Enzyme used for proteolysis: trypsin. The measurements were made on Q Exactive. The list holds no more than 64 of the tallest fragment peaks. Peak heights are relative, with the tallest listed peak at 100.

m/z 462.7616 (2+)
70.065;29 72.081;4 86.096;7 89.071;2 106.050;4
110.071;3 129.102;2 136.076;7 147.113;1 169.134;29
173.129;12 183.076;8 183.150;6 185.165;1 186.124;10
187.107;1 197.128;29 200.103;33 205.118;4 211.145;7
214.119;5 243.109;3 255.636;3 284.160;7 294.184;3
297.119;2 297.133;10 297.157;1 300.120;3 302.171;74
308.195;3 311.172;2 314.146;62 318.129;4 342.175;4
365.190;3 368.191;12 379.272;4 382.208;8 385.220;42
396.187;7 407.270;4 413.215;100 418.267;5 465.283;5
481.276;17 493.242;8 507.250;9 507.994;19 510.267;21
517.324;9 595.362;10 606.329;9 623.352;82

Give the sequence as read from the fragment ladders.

The precursor's neutral mass is 923.509 Da, given m/z 462.7616 and charge 2+.

y ladder as read from the C-terminus, with water plus a proton (19.018) as the base:
y1 106.050: +87.032 = S
y2 205.118: +99.068 = V
y3 302.171: +97.053 = P
Step from the last y ion to MH+: 622.34 = a gap, left open

The b-ion series, read from the N-terminus, with a start of 1.007 (one proton):
b2 200.103: +199.096 = a gap that could be A + Q
b3 314.146: +114.043 = N
b4 413.215: +99.069 = V
b5 510.267: +97.052 = P
b6 623.352: +113.085 = L/I
Taking water and the last b ion from MH+ leaves 283.15 = a gap, left open

The steps fix <199.096>NVPLPVS, where a mass stands for residues that they leave open. I and L are not distinguished.

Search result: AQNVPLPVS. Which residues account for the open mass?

AQ accounts for the 199.096 gap (calc. 199.096).
Total: 923.508 Da calculated, 923.509 Da from the precursor.

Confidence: 0.99
Assigned peaks: 70.065 -> immonium P, 72.081 -> immonium V, 86.096 -> immonium L/I, 106.050 -> y1, 169.134 -> internal VP-CO, 183.076 -> b2-NH3, 183.150 -> internal PL-CO, 186.124 -> internal NV-CO, 187.107 -> y2-H2O, 197.128 -> internal VP, 200.103 -> b2, 205.118 -> y2, 211.145 -> internal PL, 214.119 -> internal NV, 243.109 -> internal QN, 284.160 -> y3-H2O, 297.119 -> b3-NH3, 302.171 -> y3, 308.195 -> internal PLP, 311.172 -> internal NVP, 314.146 -> b3, 342.175 -> internal QNV, 385.220 -> a4, 396.187 -> b4-NH3, 413.215 -> b4, 493.242 -> b5-NH3, 510.267 -> b5, 606.329 -> b6-NH3, 623.352 -> b6